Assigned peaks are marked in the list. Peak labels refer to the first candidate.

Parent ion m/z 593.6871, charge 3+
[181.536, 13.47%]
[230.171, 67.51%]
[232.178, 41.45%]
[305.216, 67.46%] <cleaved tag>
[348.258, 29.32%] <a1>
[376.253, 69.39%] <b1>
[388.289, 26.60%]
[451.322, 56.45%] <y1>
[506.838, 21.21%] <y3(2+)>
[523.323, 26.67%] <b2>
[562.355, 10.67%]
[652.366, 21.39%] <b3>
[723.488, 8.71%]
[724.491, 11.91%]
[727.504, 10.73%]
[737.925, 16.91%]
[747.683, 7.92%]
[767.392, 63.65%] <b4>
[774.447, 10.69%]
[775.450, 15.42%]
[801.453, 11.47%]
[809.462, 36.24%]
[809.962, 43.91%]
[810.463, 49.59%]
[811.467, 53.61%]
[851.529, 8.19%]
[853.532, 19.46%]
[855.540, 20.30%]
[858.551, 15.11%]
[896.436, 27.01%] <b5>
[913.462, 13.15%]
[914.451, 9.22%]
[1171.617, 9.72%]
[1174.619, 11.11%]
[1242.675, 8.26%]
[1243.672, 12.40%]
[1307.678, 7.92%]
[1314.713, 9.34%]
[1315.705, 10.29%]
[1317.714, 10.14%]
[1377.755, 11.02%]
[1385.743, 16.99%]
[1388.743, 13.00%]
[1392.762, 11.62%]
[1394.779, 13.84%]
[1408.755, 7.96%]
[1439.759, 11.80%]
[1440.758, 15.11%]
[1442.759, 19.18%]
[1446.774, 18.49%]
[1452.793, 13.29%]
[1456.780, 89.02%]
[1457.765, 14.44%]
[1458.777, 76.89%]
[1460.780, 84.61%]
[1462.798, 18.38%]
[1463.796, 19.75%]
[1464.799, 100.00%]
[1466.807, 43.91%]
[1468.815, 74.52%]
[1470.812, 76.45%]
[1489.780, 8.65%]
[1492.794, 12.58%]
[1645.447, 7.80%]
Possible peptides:
  [+304.2071]-AFEDEK[+304.2071]K[+304.2071]: near certain
PTMs: a TMTpro tag on the N-terminus, a TMTpro tag on K6 and a TMTpro tag on K7
Elemental formula: C62[13C]21H134N12[15N]6O23
Intensity explained: 22%
Cleavages seen: 6 of 6
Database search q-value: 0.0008
Protein match: Proliferation-associated protein 2G4 (Pa2g4, P50580)
Residues: 282-288
Species: Mus musculus
Neutral mass: 1778.039 Da
Order not fixed by the main ion series: none

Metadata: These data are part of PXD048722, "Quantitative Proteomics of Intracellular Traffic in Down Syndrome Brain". This sample is of Mus musculus origin. Protein digestion was performed with trypsin. Instrument | Orbitrap Fusion.